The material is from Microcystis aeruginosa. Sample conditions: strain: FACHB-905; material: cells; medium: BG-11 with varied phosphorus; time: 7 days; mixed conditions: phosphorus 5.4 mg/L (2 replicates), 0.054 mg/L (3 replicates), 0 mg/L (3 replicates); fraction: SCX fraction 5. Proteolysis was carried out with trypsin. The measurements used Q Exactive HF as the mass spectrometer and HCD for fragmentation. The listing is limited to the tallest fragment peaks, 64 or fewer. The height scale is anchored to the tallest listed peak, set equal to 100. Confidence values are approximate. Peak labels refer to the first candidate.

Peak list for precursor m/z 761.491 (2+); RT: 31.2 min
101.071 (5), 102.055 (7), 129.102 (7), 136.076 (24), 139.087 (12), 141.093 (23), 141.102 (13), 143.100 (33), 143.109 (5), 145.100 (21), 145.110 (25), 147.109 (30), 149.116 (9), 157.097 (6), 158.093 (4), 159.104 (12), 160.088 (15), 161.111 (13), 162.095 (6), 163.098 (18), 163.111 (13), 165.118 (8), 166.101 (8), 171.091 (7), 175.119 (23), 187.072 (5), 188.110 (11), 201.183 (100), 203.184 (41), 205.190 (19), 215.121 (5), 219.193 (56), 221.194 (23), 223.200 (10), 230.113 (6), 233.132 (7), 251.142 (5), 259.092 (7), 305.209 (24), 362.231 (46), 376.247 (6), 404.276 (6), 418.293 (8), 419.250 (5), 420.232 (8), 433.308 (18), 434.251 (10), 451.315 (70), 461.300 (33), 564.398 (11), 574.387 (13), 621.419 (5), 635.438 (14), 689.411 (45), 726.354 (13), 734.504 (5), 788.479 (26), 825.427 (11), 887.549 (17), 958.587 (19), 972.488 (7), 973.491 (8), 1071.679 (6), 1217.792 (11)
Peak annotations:
451.315 y1 +K[iTRAQ8plex]
564.398 y2 +I
635.438 y3 +A
734.504 y4 +V
362.231 b1 +[iTRAQ8plex]-G
461.300 b2 +V
574.387 b3 +L
689.411 b4 +N[Deamidated]
788.479 b5 +V
887.549 b6 +V
958.587 b7 +A
1071.679 b8 +I
433.308 a2
305.209 tag ion
Candidate sequences:
* [iTRAQ8plex]-GVLN[Deamidated]VVAIK[iTRAQ8plex], probability 0.99
Molecular formula: C56[13C]14H124N16[15N]2O18 | Theoretical neutral mass: 1520.9751 Da | Explained intensity: 32% | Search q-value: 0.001 | Protein's organism: Microcystis aeruginosa | Precursor neutral mass: 1520.967 Da